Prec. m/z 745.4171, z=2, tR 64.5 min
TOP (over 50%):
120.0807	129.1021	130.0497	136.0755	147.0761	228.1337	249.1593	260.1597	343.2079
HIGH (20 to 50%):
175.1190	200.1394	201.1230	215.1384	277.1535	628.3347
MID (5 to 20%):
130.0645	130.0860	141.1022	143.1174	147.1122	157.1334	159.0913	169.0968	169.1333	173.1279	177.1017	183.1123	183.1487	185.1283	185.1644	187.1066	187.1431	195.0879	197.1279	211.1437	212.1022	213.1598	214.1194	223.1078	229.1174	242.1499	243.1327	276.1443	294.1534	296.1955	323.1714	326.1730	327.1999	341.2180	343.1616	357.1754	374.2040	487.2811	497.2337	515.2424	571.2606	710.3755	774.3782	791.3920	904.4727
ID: IYLTADNLVLNLQ [99%]
Elemental formula: C68H112N16O21
Theoretical neutral mass: 1488.8188 Da
Error: +0.6 ppm
Bond coverage: 7 of 12
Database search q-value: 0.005
Source protein: Prohibitin-2 (Phb2, O35129)
Taxon: Mus musculus
Precursor neutral mass: 1488.820 Da
Cleavage: one end was not made by the enzyme
Fragment assignments: y1 = 147.0761; y2 = 260.1597; y3 = 374.2040; y4 = 487.2811; b2 = 277.1535; b7 = 791.3920; b8 = 904.4727; y1-NH3 = 130.0497; y2-H2O = 242.1499; y2-NH3 = 243.1327; y3-NH3 = 357.1754; a2 = 249.1593; int(NLV) = 327.1999; int(LNL) = 341.2180; int(DNL) = 343.1616; imm(Y) = 136.0755

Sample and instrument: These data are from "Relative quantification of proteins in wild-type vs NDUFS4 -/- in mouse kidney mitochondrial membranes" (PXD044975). The specimen is from Mus musculus. Conditions of this sample: material: kidney mitochondrial membranes; genotype: Ndufs4 knockout (-/-); health: Leigh syndrome model; time: age 4-5 weeks. The proteins underwent trypsin digestion. How were the spectra acquired? On Q Exactive HF, using HCD.